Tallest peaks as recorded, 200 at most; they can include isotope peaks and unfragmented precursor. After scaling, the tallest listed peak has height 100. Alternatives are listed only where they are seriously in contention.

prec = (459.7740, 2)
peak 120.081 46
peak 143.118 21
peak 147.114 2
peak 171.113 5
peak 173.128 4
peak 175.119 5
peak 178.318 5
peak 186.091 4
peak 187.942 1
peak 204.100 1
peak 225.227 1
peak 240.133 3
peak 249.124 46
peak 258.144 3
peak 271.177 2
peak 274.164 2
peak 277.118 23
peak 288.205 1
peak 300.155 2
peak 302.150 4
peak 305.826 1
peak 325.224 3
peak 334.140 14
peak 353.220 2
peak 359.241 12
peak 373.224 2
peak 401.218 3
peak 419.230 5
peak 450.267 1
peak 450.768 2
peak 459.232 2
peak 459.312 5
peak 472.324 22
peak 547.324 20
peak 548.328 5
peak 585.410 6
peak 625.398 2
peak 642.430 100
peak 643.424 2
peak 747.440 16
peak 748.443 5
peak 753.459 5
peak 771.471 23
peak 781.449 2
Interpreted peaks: y1 175.119 | y2 288.205 | y3 359.241 | y4 472.324 | y5 585.410 | y6 642.430 | y7 771.471 | b2 277.118 | b3 334.140 | y2-17 271.177 | y6-17 625.398 | y7-18 753.459 | a2 249.124 | precursor-18(2+) 450.768 | GL-28 internal 143.118 | GL internal 171.113 | EGL internal 300.155 | Imm-F 120.081
Peptide candidates:
1. FEGLLALR	0.99
Modifications: none | Molecular formula: C43H71N11O11 | Precursor mass error: -0.0 ppm | Matched intensity: 76% | Bond coverage: 7 of 7 | Neutral mass: 917.533 Da | Residues the ladder does not order: none

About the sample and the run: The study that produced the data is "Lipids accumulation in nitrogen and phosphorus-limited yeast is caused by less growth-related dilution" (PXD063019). The study's record names Yarrowia lipolytica and Rhodotorula toruloides. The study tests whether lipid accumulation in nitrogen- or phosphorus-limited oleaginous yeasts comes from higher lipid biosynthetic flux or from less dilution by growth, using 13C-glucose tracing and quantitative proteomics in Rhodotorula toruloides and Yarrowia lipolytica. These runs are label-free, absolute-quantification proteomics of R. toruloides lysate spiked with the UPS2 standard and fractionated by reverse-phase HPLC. The sample: strain: IFO0880; material: cells; method: label-free data-dependent acquisition, Orbitrap Fusion Lumos. Proteolytic enzyme: trypsin. Note that fragmentation was by HCD.